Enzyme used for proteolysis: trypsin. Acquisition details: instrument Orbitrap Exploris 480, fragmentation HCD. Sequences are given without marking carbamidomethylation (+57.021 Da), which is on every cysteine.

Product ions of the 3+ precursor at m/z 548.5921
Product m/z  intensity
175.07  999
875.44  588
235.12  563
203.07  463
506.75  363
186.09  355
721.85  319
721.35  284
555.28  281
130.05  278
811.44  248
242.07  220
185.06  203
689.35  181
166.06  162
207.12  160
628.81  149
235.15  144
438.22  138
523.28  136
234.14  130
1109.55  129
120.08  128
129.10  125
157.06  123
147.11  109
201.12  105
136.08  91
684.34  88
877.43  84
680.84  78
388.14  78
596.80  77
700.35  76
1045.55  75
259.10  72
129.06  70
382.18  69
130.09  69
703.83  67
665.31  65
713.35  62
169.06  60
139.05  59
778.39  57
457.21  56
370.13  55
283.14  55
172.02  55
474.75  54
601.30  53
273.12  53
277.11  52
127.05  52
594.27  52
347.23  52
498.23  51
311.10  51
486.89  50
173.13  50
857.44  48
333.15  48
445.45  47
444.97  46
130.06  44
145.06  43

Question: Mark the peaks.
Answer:
- y1 +K, 147.11
- y3 +YM[Oxidation], 457.21
- y4 +H, 594.27
- y5 +A, 665.31
- y5++, 333.15
- y6 +L, 778.39
- y7 +P, 875.44
- y7++, 438.22
- y8++ +H, 506.75
- y9 +P, 1109.55
- y9++, 555.28
- y10++ +F, 628.81
- y12++ +GQ, 721.35
- b2 +DS, 203.07
- b4 +GQ, 388.14
- y1-H2O, 129.10
- y1-NH3, 130.09
- y5-CH4SO, 601.30
- y7-CH4SO, 811.44
- y8-CH4SO++, 474.75
- y8-NH3++, 498.23
- y9-CH4SO, 1045.55
- y9-CH4SO++, 523.28
- y11-NH3++, 684.34
- y12-CH4SO++, 689.35
- b2-H2O, 185.06
- b3-H2O, 242.07
- b4-H2O, 370.13
- a2, 175.07
- internal SG-H2O, 127.05
- internal SG, 145.06
- internal GQ, 186.09
- internal PH-CO, 207.12
- internal PH, 235.12
- internal SGQ, 273.12
- internal YM[Oxidation], 311.10
- imm F, 120.08
- imm Y, 136.08
- y12++ iso1, 721.85

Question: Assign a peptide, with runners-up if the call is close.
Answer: DSGQFPHPLAHYM[Oxidation]K [near certain, 99%]

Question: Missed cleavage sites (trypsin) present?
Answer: Zero.

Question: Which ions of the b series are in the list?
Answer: b2 and b4.

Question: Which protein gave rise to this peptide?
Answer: FACT complex subunit spt-16 (spt-16, Q9N5R9), residues 582 to 595.